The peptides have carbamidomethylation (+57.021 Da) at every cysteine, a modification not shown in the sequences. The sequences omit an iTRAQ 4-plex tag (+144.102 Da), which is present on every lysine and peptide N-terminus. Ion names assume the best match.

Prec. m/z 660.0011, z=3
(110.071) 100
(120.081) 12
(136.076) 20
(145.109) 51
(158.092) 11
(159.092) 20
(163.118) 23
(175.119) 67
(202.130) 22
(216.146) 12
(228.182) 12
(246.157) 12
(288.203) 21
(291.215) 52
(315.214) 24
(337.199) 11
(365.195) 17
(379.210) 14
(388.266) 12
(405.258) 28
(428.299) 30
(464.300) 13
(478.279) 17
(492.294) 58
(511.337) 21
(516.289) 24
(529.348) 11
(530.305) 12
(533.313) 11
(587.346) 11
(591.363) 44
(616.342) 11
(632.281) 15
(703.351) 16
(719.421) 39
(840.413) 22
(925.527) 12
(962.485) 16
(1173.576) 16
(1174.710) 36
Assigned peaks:
291.215: y1
405.258: y2
533.313: y3
962.485: y6
379.210: b2
492.294: b3
591.363: b4
719.421: b5
516.289: y3-NH3
464.300: a3
365.195: internal VQH
478.279: internal LVQH
110.071: imm. H
120.081: imm. F
159.092: imm. W
145.109: cleaved tag
Match: FSLVQHCNEWQNK (confidence 99%)
Modified residues: only the fixed ones; Precursor error: +2.2 ppm; Explained intensity: 53%; Source protein: Dynein axonemal heavy chain 2 (Dnah2, P0C6F1); Protein positions: 1057-1069; Order taken from the database: F1-S2, H6-C7, N8-W10

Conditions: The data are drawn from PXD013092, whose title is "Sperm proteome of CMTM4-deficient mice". The sample material stems from Mus musculus. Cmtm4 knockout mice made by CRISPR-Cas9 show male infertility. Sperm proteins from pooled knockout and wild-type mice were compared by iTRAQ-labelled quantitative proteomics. Recorded for this sample: material: sperm; itraq mix: Cmtm4 knockout and wild type. The digestion used trypsin. Data acquired on Q Exactive.